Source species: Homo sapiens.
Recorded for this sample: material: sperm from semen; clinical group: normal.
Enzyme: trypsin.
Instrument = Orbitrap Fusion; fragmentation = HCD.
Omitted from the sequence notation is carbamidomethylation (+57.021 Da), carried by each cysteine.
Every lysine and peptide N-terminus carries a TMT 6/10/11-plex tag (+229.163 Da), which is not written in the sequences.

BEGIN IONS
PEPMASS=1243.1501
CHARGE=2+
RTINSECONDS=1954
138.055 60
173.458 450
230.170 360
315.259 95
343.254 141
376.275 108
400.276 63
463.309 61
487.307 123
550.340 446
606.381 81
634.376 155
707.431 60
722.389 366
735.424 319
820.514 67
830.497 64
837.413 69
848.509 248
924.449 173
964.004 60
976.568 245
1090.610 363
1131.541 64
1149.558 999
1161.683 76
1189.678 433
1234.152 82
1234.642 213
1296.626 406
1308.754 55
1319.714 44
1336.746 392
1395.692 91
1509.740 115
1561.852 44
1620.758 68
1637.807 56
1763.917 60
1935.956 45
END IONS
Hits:
1. IGSFTIQNVFPQSDGDSSK [0.99]
Molecular formula: C104[13C]8H175N25[15N]2O36; Theoretical neutral mass: 2484.2902 Da; Mass error: -1.8 ppm; Matched intensity: 92%; Backbone bonds with an ion: 16 of 18; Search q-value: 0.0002; Precursor neutral mass: 2484.286 Da; Stretches of unproven order: P11-Q12, G15-D16
Fragment ions: 376.275 is y1 | 463.309 is y2 | 550.340 is y3 | 722.389 is y5 | 837.413 is y6 | 924.449 is y7 | 1149.558 is y9 | 1296.626 is y10 | 1395.692 is y11 | 1509.740 is y12 | 1637.807 is y13 | 343.254 is b1 | 400.276 is b2 | 487.307 is b3 | 634.376 is b4 | 735.424 is b5 | 848.509 is b6 | 976.568 is b7 | 1090.610 is b8 | 1189.678 is b9 | 1336.746 is b10 | 1561.852 is b12 | 1763.917 is b14 | 1935.956 is b16 | 1131.541 is y9-H2O | 1620.758 is y13-NH3 | 830.497 is b6-H2O | 1319.714 is b10-NH3 | 315.259 is a1 | 606.381 is a4 | 707.431 is a5 | 820.514 is a6 | 1161.683 is a9 | 1308.754 is a10 | 1234.152 is prec-H2O++ | 1234.642 is prec-NH3++ | 230.170 is whole tag